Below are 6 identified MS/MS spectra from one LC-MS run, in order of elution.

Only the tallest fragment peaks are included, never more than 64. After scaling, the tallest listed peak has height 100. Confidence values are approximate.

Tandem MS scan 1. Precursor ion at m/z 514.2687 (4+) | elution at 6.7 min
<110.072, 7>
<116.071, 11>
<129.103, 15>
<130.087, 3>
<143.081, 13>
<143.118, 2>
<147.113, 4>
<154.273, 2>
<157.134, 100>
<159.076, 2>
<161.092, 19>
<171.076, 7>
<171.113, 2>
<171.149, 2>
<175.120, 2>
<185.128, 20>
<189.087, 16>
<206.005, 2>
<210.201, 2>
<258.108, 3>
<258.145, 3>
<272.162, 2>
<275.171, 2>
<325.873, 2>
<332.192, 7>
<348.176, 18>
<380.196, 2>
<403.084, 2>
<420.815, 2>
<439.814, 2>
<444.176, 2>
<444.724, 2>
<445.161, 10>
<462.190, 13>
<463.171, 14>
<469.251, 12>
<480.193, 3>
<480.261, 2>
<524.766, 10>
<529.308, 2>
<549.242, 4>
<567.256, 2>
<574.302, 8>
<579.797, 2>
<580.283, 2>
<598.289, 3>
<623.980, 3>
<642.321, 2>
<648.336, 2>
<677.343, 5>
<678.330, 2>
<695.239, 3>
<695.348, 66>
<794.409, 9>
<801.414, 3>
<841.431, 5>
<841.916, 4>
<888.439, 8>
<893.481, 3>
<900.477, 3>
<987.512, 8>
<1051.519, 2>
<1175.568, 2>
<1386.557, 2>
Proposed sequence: AISTSGDKDKSAVVPEHGQK [99%]
Elemental formula: C86H144N26O32; Calculated monoisotopic mass: 2053.0440 Da; Bonds covered: 11 of 19
Ion assignments: Imm-H at 110.072, y1-H2O at 129.103, y1-NH3 at 130.087, internal AV-CO at 143.118, y1 at 147.113, a2 at 157.134, internal SA at 159.076, internal ST-CO at 161.092, internal ST-H2O at 171.076, internal AV at 171.113, b2 at 185.128, internal ST at 189.087, y2-NH3 at 258.145, b3 at 272.162, y2 at 275.171, y3 at 332.192, y6(2+) at 348.176, y4 at 469.251, internal PEHGQ at 549.242, y5-H2O at 580.283, y5 at 598.289, y18(3+) at 623.980, y6-H2O at 677.343, y6-NH3 at 678.330, y6 at 695.348, y7 at 794.409, y16(2+) at 841.431, y8 at 893.481

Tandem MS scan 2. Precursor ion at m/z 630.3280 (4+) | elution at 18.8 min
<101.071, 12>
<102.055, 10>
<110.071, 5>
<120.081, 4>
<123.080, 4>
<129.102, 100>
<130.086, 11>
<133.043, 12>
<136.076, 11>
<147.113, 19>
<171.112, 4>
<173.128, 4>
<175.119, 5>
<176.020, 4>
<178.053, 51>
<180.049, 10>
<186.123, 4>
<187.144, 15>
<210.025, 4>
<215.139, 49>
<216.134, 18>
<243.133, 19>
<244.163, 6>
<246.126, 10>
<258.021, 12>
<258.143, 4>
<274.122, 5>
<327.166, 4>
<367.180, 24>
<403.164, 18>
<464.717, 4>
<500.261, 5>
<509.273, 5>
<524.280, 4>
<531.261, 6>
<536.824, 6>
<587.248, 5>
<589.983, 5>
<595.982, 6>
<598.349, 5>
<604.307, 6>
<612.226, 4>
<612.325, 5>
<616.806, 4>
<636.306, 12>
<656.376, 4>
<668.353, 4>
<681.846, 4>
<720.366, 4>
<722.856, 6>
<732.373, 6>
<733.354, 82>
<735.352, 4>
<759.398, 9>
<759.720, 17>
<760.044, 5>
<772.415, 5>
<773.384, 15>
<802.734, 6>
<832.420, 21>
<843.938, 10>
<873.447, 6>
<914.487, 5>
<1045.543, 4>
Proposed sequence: LEC[Carbamidomethyl]LKEPGKTSVESKVPTQMEK [99%]
Elemental formula: C107H184N28O37S2; Calculated monoisotopic mass: 2517.2819 Da; Bonds covered: 11 of 21
Ion assignments: Imm-Q at 101.071, Imm-E at 102.055, y1-H2O at 129.102, y1-NH3 at 130.086, Imm-C(cam) at 133.043, y1 at 147.113, internal GK at 186.123, a2 at 215.139, internal SK at 216.134, b2 at 243.133, internal C[Carbamidomethyl]L-CO at 246.126, y2-H2O at 258.143, internal C[Carbamidomethyl]L at 274.122, internal PTQ at 327.166, y6(2+) at 367.180, b3 at 403.164, y9(2+) at 524.280, internal EC[Carbamidomethyl]LK at 531.261, internal PTQME at 587.248, b16(3+) at 595.982, y5 at 636.306, y18(3+) at 668.353, y12(2+) at 681.846, y13(2+) at 732.373, y6 at 733.354, y20(3+) at 759.398, b6 at 773.384, y7 at 832.420, b15(2+) at 843.938

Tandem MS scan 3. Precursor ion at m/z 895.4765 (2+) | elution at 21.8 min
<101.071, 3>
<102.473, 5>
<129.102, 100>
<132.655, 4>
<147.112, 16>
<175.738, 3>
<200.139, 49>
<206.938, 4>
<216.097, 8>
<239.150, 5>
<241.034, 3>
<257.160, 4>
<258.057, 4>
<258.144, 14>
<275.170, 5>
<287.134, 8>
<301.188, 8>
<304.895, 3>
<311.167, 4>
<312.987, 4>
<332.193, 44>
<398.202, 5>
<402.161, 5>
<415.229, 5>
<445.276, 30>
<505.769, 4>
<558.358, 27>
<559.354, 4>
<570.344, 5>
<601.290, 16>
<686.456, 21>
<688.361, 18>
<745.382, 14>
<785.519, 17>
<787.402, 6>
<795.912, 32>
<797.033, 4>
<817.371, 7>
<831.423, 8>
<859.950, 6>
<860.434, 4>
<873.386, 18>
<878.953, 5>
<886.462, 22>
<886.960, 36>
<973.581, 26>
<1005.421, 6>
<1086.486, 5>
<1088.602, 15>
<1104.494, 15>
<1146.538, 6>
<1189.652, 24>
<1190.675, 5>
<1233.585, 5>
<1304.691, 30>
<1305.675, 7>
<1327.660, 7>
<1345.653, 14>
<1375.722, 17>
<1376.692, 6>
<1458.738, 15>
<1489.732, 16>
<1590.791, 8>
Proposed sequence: AKTNADTDGMVKILGQK [99%]
Elemental formula: C75H132N22O26S; Calculated monoisotopic mass: 1788.9404 Da; Bonds covered: 15 of 16
Ion assignments: Imm-Q at 101.071, y1-H2O at 129.102, y1 at 147.112, b2 at 200.139, internal TN at 216.097, y2-H2O at 257.160, y2-NH3 at 258.144, y2 at 275.170, internal TNA at 287.134, b3 at 301.188, y3 at 332.193, b4-NH3 at 398.202, internal TNAD at 402.161, b4 at 415.229, y4 at 445.276, y5 at 558.358, b6 at 601.290, y6 at 686.456, y13(2+) at 688.361, y14(2+) at 745.382, y7 at 785.519, y15-NH3(2+) at 787.402, y15(2+) at 795.912, b8 at 817.371, y16(2+) at 859.950, p-H2O(2+) at 886.462, p-NH3(2+) at 886.960, y9 at 973.581, b10 at 1005.421, b11-H2O at 1086.486, y10 at 1088.602, b11 at 1104.494, y11 at 1189.652, y12 at 1304.691, b13-H2O at 1327.660, b13 at 1345.653, y13 at 1375.722, b14 at 1458.738, y14 at 1489.732, y15 at 1590.791

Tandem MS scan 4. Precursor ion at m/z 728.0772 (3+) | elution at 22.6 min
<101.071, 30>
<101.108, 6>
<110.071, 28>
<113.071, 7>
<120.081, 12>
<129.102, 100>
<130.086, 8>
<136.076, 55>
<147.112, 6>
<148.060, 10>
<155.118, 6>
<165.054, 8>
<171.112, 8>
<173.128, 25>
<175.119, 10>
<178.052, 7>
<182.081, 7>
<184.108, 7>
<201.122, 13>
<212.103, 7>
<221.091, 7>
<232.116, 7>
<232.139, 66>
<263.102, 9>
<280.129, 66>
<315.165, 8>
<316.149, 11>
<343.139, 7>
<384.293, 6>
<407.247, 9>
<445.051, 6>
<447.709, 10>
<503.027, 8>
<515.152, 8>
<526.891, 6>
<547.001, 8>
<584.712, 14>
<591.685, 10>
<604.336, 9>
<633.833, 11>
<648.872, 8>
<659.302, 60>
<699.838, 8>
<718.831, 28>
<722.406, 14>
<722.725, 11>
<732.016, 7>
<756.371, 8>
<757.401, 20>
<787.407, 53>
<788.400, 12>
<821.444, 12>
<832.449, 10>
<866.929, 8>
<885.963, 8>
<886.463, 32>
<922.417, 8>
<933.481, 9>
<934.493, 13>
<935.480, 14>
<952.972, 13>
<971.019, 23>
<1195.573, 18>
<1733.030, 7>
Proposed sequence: KLAVEKGIDLTQVKGTGPDGR [90%]
Elemental formula: C94H164N28O31; Calculated monoisotopic mass: 2181.2117 Da; Bonds covered: 10 of 20
Ion assignments: Imm-Q at 101.071, a1 at 101.108, y1 at 175.119, y2 at 232.139, internal EKG at 315.165, b12(2+) at 648.872, y7 at 659.302, p-NH3(3+) at 722.406, y15(2+) at 757.401, y8 at 787.407, y16(2+) at 821.444, y17(2+) at 885.963, y9 at 886.463, y18(2+) at 935.480, y19(2+) at 971.019

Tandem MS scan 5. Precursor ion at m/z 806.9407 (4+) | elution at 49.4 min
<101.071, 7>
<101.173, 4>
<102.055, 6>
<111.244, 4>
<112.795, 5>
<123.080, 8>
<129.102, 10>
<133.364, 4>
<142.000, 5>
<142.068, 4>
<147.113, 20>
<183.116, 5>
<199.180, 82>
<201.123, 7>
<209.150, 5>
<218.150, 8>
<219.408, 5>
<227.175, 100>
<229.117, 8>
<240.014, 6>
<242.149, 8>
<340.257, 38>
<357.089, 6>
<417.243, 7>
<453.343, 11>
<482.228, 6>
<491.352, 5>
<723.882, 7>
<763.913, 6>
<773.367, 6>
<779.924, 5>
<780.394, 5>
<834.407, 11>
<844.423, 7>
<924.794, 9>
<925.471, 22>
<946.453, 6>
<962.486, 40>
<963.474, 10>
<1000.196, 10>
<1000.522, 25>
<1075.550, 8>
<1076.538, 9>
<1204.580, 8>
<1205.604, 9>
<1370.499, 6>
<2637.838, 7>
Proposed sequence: LLLLLQDKDKEVEELLQEIQC[Carbamidomethyl]EKAQAK [90%]
Elemental formula: C141H242N36O47S; Calculated monoisotopic mass: 3223.7374 Da; Bonds covered: 12 of 26
Ion assignments: Imm-Q at 101.071, Imm-E at 102.055, y1-H2O at 129.102, y1 at 147.113, a2 at 199.180, y2-NH3 at 201.123, y2 at 218.150, b2 at 227.175, internal EV at 229.117, internal LQ at 242.149, b3 at 340.257, y4 at 417.243, b4 at 453.343, y13(2+) at 779.924, y7 at 834.407, y14(2+) at 844.423, y23(3+) at 924.794, y8 at 962.486, y25(3+) at 1000.196, y25(3+) iso1 at 1000.522, y9 at 1075.550, y10 at 1204.580

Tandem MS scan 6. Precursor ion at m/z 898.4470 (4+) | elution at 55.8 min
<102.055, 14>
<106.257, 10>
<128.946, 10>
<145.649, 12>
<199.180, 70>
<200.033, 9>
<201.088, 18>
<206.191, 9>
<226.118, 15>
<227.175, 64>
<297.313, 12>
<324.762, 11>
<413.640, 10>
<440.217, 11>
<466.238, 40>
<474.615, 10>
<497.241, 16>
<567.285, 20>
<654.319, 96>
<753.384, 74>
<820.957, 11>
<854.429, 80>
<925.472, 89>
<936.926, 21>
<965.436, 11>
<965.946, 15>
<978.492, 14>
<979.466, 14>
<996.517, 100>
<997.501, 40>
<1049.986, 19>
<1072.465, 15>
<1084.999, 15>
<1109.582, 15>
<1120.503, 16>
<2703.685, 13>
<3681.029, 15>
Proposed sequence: IILEDENDAM[Oxidation]ADADRLAGPAAAELLAATVSTGFSR [90%]
Elemental formula: C152H248N42O56S; Calculated monoisotopic mass: 3589.7570 Da; Bonds covered: 13 of 34
Ion assignments: Imm-E at 102.055, a2 at 199.180, internal AE at 201.088, internal AGP at 226.118, b2 at 227.175, y4 at 466.238, y5 at 567.285, y6 at 654.319, y7 at 753.384, y8 at 854.429, y9 at 925.472, b17(2+) at 936.926, b18(2+) at 965.436, b18(2+) iso1 at 965.946, y10-H2O at 978.492, y10-NH3 at 979.466, y10 at 996.517, b21(2+) at 1084.999, y11 at 1109.582, b22(2+) at 1120.503

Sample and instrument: This one is from Homo sapiens. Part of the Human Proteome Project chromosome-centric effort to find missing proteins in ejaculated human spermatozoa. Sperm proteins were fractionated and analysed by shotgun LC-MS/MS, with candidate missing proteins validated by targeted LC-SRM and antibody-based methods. The sample: material: ejaculated spermatozoa. Peptides were produced with trypsin as the protease. Ion dissociation was performed by HCD.